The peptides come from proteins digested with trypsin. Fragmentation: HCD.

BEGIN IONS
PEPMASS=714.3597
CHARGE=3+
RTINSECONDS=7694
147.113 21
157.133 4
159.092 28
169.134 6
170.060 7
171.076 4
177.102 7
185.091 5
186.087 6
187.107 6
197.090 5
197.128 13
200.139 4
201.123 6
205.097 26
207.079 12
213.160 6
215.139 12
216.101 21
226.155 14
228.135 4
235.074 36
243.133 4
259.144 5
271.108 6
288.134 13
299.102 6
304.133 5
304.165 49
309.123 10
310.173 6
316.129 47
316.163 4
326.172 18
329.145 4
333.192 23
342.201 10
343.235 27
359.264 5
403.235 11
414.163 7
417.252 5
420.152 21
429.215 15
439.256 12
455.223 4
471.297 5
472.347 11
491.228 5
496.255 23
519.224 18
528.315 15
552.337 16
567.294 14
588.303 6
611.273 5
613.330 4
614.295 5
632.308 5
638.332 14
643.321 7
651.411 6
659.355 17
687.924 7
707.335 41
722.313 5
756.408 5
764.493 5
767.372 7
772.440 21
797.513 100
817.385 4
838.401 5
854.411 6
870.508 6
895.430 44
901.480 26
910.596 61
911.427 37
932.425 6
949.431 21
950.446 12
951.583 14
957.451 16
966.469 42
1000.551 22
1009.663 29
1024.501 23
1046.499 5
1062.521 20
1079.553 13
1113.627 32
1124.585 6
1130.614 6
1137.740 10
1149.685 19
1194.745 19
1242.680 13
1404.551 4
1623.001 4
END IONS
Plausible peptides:
- FSSQGQSLNILAGAEAAYWK | almost certain
Elemental formula: C97H145N25O30 | Theoretical neutral mass: 2140.0589 Da | Matched intensity: 21% | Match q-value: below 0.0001 | Protein: Outer membrane protein (B9G79_04065, A0A1Z3ND76) | Position in protein: 153-172 | Neutral mass: 2140.057 Da | Residues the ladder does not order: F1-S7, L8-N9
Fragment assignments:
- y1+, 147.113
- y2+, 333.192
- y3+, 496.255
- y4+, 567.294
- y5+, 638.332
- y6+, 767.372
- y7+, 838.401
- y8+, 895.430
- y9+, 966.469
- y10+, 1079.553
- b7+, 722.313
- b9+, 949.431
- b10+, 1062.521
- y2-NH3+, 316.163
- y11-NH3++, 588.303
- b3-H2O+, 304.133
- b8-H2O+, 817.385
- internal AGAE, 329.145
- immonium W, 159.092
Probable second peptide in the scan: GFVVLGFPSNDFK (2+, m/z 713.87): b2+ 205.097, b3+ 304.165, b4+ 403.235, y6+ 707.335, y8+ 911.427